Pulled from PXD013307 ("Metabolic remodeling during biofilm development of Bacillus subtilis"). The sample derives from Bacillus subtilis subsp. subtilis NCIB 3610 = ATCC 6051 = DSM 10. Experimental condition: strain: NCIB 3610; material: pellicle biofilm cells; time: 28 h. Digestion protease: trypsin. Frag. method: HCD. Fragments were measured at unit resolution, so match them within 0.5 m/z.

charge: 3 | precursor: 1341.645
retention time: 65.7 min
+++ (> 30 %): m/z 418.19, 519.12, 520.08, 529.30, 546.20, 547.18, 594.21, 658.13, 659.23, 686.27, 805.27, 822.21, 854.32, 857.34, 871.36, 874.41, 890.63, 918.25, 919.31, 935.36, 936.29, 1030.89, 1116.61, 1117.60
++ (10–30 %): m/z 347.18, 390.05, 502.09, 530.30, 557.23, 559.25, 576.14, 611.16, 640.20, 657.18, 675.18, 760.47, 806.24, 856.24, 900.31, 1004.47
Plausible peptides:
1) GM(ox)ANEGVFLPPSQFEGLFLSTAHTDEDIENTIQAAEK (prob. 0.90)
Mods: oxidation on M2
Calculated mass: 4021.8891 Da
Source protein: Glutamate-1-semialdehyde 2,1-aminomutase (hemL, P30949)
Location: 386-422
Neutral mass: 4021.913 Da
Matched peaks:
| m/z | ion |
|---|---|
| 935.36 | b9 |
| 1116.61 | y10 |
| 546.20 | y5 |
| 519.12 | b5 |
| 874.41 | y8 |
| 418.19 | y4 |
| 1117.60 | y10+i |
| 805.27 | b8-17 |
| 857.34 | y15(2+) or y8-17 |
| 822.21 | b8 |
| 657.18 | b7-18 |
| 1004.47 | a10 |
| 675.18 | b7 |
| 760.47 | y7 |
| 559.25 | y10(2+) or b6-17 |
| 347.18 | y3 |
| 502.09 | b5-17 |
| 390.05 | b4 |
| 576.14 | b6 |